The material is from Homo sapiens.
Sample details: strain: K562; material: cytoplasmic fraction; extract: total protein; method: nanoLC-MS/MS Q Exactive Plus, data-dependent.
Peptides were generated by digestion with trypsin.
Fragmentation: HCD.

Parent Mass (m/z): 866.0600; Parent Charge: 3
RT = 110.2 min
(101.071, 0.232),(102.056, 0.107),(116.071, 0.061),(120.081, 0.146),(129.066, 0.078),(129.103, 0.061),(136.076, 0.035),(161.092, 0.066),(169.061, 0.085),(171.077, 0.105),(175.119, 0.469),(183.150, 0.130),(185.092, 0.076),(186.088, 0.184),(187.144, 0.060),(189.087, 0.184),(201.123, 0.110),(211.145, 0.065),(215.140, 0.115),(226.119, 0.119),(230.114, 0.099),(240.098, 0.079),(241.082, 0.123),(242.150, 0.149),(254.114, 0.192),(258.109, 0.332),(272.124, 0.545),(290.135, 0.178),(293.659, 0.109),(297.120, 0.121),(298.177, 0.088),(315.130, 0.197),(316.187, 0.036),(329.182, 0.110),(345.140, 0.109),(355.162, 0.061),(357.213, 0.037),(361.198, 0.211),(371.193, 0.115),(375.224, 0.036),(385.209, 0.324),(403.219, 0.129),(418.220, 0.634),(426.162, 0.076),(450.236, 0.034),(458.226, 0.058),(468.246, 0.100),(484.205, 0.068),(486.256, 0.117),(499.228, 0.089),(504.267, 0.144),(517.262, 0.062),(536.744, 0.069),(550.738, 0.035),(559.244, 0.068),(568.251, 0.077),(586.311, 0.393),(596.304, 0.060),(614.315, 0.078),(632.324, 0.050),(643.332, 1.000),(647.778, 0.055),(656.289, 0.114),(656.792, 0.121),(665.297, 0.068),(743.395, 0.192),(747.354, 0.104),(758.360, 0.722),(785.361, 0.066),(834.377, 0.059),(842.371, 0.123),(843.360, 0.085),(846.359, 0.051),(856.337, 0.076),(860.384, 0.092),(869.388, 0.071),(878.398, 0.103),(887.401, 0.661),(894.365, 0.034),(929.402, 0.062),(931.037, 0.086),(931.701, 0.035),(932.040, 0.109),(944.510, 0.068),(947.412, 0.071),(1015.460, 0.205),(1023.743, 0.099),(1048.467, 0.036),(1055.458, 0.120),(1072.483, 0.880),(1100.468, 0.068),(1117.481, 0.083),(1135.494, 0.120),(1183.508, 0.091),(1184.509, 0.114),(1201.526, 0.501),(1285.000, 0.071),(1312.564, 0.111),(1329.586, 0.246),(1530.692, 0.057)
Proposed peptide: STTLTQDMSTSLQEGQEDGPAGWR at M+1 (0.90)
Mods: none
Matched intensity: 79%
Ion assignments: 101.07: Q immonium, 102.06: E immonium, 129.07: int AG, 161.09: a2, 171.08: b2-H2O, 175.12: y1, 186.09: int GQ, 187.14: int TL-CO, 189.09: b2, 201.12: int SL, 215.14: int TL, 226.12: int GPA, 230.11: int TQ, 240.10: int QE-H2O, 242.15: int LQ, 258.11: int QE, 272.12: b3-H2O, 290.14: b3, 293.66: y5++, 297.12: int QEG-H2O, 298.18: int TTL-H2O, 315.13: int QEG, 316.19: int TTL, 329.18: int SLQ, 345.14: int TQD, 361.20: y2, 371.19: int LQE, 375.22: a4, 385.21: b4-H2O, 403.22: b4, 418.22: y3, 458.23: int LTQD, 486.26: b5-H2O, 499.23: y9-H2O++, 504.27: b5, 536.74: y10++, 586.31: y5, 614.32: b6-H2O, 632.32: b6, 643.33: y6, 656.29: y12-H2O++, 656.79: y12-H2O++ isotope, 665.30: y12++, 747.35: b7, 758.36: y7, 860.38: b8-H2O, 869.39: y8-H2O, 878.40: b8, 887.40: y8, 947.41: b9-H2O, 1015.46: y9, 1048.47: b10-H2O, 1055.46: y10-NH3, 1072.48: y10, 1135.49: b11-H2O, 1183.51: y11-H2O, 1184.51: y11-NH3, 1201.53: y11, 1312.56: y12-NH3, 1329.59: y12